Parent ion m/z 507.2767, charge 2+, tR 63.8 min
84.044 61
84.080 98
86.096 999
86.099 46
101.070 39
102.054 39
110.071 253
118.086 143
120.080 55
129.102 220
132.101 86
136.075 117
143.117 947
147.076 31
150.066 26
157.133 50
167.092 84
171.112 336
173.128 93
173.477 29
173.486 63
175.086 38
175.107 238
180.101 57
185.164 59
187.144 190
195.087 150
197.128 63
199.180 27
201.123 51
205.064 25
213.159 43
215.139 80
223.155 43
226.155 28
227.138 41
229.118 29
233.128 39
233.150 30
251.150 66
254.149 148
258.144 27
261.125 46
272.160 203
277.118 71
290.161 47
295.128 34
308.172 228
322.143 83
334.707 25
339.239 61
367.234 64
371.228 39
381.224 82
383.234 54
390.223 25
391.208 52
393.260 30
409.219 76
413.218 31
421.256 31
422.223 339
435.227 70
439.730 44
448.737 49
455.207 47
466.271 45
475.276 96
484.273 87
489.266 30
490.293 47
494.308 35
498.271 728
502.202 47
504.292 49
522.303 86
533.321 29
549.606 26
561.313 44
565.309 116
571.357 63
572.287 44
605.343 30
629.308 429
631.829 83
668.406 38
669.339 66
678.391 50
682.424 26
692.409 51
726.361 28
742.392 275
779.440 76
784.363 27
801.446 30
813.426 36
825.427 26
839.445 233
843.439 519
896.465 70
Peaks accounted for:
L/I immonium: 86.096
a2: 143.117
precursor-18(2+): 498.271
y8: 843.439
y6: 629.308
y8(2+): 422.223
b2: 171.112
y7: 742.392
H immonium: 110.071
y2: 175.107
b8: 839.445
int LGH: 308.172
b3: 272.160
int LT-28: 187.144
int GH: 195.087
b3-18: 254.149
y1: 118.086
y6-64: 565.309
precursor-64(2+): 475.276
int GH-28: 167.092
y3: 322.143
int LT: 215.139
y8-64: 779.440
int TLGH: 409.219
y4: 435.227
b9: 896.465
int HL: 251.150
b4-18: 367.234
int LT-18: 197.128
b7: 692.409
y7-64: 678.391
b9(2+): 448.737
int GHLM[+15.9949]: 455.207
int LM[+15.9949]: 261.125
b9-18(2+): 439.730
y5: 572.287
b6-18: 561.313
int HL-28: 223.155
y4-64: 371.228
y8-18(2+): 413.218
int LGHL: 421.256
y3-64: 258.144
y8-18: 825.427
y8-64(2+): 390.223
int M[+15.9949]G: 205.064
Call: GLTLGHLM[+15.9949]GV
Assignment confidence: 0.99
Modified residues: oxidation on M8
Molecular formula: C44H76N12O13S
Theoretical neutral mass: 1012.5376 Da
Mass error: +1.3 ppm
Explained intensity: 73%
Bonds covered: 8 of 9
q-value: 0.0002
From protein: Phenylalanine--tRNA ligase alpha subunit (FARSA, Q9Y285)
Position in protein: 381-390
Taxon: Homo sapiens
Measured neutral mass: 1012.539 Da
Residues whose order the peaks leave open: G1-L2

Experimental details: Species: Homo sapiens. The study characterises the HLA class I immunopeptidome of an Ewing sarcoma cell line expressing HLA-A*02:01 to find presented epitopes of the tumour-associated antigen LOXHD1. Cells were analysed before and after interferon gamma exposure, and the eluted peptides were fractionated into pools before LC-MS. Experimental condition: run type: fraction series; strain: SK-N-MC expressing HLA-A*02:01; material: cells; health: Ewing sarcoma; treatment: interferon gamma; dose: 100 IU/mL; time: 24 h; extract: HLA class I peptides (bb7.2 immunoprecipitation); fraction: 9. The peptides went into the measurement without being digested by a protease. The peptide ions were fragmented by HCD; the mass spectrometer was Orbitrap Fusion.